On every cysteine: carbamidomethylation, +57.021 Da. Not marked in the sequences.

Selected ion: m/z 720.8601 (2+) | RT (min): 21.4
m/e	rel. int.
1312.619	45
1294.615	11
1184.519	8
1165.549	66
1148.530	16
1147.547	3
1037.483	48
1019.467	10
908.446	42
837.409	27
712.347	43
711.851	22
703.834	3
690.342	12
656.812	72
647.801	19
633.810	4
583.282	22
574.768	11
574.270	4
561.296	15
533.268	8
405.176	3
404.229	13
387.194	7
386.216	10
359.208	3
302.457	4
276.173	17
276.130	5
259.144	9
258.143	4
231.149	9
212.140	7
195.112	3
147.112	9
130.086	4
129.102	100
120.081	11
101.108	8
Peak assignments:
- y1 +K, 147.11
- y4 +REE, 561.30
- y5 +E, 690.34
- y6 +F, 837.41
- y7 +A, 908.45
- y8 +E, 1037.48
- y10 +FQ, 1312.62
- y10^2, 656.81
- b2 +KF, 276.17
- b3 +Q, 404.23
- b4 +E, 533.27
- b9, 1165.55
- b9^2, 583.28
- b10 +E, 1294.62
- b10^2, 647.80
- y1-H2O, 129.10
- y1-NH3, 130.09
- y2-H2O, 258.14
- y3-H2O, 387.19
- y8-H2O, 1019.47
- b2-NH3, 259.14
- b3-H2O, 386.22
- b9-H2O, 1147.55
- b9-NH3, 1148.53
- b9-H2O^2, 574.27
- b9-NH3^2, 574.77
- a1, 101.11
- precursor-H2O^2, 711.85
- precursor-NH3^2, 712.35
- int(FQE), 405.18
- imm. F, 120.08
ID: KFQEAFEREEK [99%]
Mods: none
Molecular formula: C64H97N17O21
Calculated mass: 1439.7045 Da
Matched intensity: 94%
Backbone bonds with an ion: 9 of 10
Measured neutral mass: 1439.706 Da
Residues whose order the peaks leave open: R8-E9

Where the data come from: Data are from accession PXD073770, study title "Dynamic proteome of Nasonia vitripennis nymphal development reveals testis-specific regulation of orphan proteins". Sample: Nasonia vitripennis. Enzymatic digestion was performed using trypsin. The instrument used was Q Exactive HF.